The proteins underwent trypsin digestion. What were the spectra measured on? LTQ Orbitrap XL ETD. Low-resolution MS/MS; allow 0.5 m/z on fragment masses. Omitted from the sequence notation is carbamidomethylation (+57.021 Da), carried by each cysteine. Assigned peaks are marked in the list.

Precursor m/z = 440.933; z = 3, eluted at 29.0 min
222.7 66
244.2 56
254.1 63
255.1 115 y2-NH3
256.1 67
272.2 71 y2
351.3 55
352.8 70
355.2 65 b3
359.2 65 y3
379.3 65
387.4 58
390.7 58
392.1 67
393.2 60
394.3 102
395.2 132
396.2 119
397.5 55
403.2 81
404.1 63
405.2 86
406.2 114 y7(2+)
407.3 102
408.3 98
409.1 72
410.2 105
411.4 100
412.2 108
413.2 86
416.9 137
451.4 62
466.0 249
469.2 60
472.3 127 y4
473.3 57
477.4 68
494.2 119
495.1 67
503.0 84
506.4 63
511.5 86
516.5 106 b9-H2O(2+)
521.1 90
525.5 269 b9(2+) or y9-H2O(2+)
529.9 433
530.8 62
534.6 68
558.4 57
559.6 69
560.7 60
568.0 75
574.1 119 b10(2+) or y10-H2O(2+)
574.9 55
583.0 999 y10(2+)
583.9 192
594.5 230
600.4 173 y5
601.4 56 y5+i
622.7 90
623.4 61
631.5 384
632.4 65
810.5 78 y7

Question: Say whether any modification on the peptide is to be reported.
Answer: No reportable modification.

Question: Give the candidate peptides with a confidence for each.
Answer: RPTRPIQLSPR
Certainty: 99%

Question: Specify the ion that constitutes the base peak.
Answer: m/z 583.0 corresponds to y10(2+), i.e. the last 10 residues (PTRPIQLSPR), charge 2+.

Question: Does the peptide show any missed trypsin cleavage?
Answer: Count: 0.

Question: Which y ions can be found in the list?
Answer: y2, y3, y4, y5, y7 and y10.